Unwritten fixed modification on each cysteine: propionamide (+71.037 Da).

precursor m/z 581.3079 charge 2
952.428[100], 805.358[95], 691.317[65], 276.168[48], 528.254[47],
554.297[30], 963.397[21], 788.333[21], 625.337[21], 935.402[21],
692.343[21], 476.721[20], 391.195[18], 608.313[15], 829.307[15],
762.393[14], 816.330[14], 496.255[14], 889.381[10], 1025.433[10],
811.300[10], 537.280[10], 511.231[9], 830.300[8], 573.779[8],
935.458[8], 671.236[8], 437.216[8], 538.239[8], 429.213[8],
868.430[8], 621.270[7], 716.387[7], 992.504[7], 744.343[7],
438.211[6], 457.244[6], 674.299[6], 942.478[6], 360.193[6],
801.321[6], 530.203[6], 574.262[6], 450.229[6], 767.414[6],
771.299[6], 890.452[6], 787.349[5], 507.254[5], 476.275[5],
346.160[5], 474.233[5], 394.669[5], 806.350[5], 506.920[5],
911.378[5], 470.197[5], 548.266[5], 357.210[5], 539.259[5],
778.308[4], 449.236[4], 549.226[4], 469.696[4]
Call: AVTQHAPYFK
ID confidence: 90%
Formula: C55H80N14O14
Precursor mass error: +2.9 ppm
Bonds covered: 7 of 9
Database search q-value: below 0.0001
From protein: Thioredoxin-dependent peroxide reductase, mitochondrial (PRDX3, P30048)
Position in protein: 64-73
Protein's organism: Homo sapiens
Residues the ladder does not order: A1-V2, F9-K10
Interpreted peaks: 276.17 = y2-H2O, 554.30 = y4, 625.34 = y5, 608.31 = b6, 762.39 = y6, 496.26 = y8++, 537.28 = b5, 437.22 = y7-NH3++, 868.43 = b8, 457.24 = y3, 890.45 = y7

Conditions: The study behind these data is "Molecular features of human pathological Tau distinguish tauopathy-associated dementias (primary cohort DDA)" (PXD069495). organism=Homo sapiens. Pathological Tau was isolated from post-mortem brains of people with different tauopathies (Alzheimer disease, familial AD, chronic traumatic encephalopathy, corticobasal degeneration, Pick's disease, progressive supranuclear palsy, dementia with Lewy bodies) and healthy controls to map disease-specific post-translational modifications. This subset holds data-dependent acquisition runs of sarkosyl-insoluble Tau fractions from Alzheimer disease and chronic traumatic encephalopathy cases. Protease for the digest: trypsin. Instrument | timsTOF Pro.